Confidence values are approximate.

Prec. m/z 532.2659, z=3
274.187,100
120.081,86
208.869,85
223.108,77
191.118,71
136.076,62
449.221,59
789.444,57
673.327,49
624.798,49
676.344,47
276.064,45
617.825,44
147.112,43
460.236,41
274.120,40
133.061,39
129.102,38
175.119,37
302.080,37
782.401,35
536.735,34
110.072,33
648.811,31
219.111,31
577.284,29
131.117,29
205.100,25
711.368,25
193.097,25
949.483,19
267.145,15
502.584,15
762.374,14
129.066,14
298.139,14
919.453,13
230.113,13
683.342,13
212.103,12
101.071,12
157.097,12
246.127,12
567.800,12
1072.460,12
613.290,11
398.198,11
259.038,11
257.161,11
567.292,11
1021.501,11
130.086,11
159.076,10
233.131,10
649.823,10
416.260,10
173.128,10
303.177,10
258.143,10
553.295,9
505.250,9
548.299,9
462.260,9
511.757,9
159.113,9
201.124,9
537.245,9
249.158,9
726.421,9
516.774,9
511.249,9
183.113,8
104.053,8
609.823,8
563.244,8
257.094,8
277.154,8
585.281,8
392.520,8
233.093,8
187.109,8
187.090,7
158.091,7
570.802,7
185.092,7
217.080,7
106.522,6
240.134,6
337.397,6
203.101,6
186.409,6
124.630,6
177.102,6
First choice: AGTMTTIHAYTATQK
Certainty: 0.99
Also possible: none in contention
Modified residues: none
Formula: C68H111N19O23S
Precursor error: -3.9 ppm
Intensity explained: 27%
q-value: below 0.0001
Neutral mass: 1593.776 Da
Interpreted peaks:
- 147.11: y1
- 548.30: y5
- 711.37: y6
- 782.40: y7
- 919.45: y8
- 460.24: y8++
- 516.77: y9++
- 567.29: y10++
- 617.83: y11++
- 683.34: y12++
- 762.37: y14++
- 129.07: b2
- 230.11: b3
- 563.24: b6
- 676.34: b7
- 129.10: y1-H2O
- 130.09: y1-NH3
- 257.16: y2-H2O
- 258.14: y2-NH3
- 212.10: b3-H2O
- 398.20: b8-H2O++
- 101.07: a2
- 104.05: Imm-M
- 110.07: Imm-H
- 136.08: Imm-Y

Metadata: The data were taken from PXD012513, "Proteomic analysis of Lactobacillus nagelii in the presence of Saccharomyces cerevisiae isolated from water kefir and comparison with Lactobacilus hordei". Sample details: organism: Liquorilactobacillus hordei; strain: TMW 1.1822; material: whole culture cells; treatment: none (single culture); time: 10 hour; medium: water kefir medium. Proteolysis: trypsin. MS instrument: Q Exactive HF | fragmentation: HCD.